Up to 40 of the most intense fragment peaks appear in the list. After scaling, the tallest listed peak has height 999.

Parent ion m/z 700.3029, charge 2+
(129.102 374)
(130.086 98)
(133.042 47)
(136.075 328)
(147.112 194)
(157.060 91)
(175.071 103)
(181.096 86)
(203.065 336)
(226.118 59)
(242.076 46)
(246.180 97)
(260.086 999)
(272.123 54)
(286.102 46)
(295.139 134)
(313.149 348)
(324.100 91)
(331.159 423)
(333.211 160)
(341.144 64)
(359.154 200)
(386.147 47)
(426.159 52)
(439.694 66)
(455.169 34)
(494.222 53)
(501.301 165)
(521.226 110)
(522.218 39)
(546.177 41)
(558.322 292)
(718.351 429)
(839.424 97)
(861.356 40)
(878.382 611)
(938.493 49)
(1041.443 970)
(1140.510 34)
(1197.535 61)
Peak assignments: [(147.11, "y1 +K"), (246.18, "y2 +V"), (333.21, "y3 +S"), (501.30, "y5 +PA"), (558.32, "y6 +G"), (718.35, "y7 +C[+57.0215]"), (878.38, "y8 +C[+57.0215]"), (439.69, "y8 2+"), (1041.44, "y9 +Y"), (521.23, "y9 2+"), (1140.51, "y10 +V"), (1197.54, "y11 +G"), (203.07, "b2 +SD"), (260.09, "b3 +G"), (359.15, "b4 +V"), (522.22, "b5 +Y"), (129.10, "y1-H2O"), (130.09, "y1-NH3"), (861.36, "y8-NH3"), (242.08, "b3-H2O"), (341.14, "b4-H2O"), (175.07, "a2"), (331.16, "a4"), (494.22, "a5"), (226.12, "internal GPA"), (272.12, "internal DGV"), (313.15, "internal GPAS"), (324.10, "internal YC[+57.0215]"), (386.15, "internal C[+57.0215]GPA"), (133.04, "Imm-C(cam)"), (136.08, "Imm-Y")]
Sequence: SDGVYC[+57.0215]C[+57.0215]GPASVK
Confidence: secure
Modified residues: carbamidomethylation on C6 and carbamidomethylation on C7; Elemental formula: C57H90N16O21S2; Calculated monoisotopic mass: 1398.5908 Da; Matched intensity: 92%; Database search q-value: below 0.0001; Protein: Protein-glutamine gamma-glutamyltransferase 2 (A0A671URP0); Taxon: Sparus aurata; Neutral mass: 1398.591 Da; Stretches of unproven order: S1-D2, P9-A10

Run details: The sample material stems from Sparus aurata. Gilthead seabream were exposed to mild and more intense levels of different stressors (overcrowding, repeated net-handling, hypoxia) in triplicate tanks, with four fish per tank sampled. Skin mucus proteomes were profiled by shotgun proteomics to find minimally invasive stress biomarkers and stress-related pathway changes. The protease used was trypsin. The measurements were made on Q Exactive.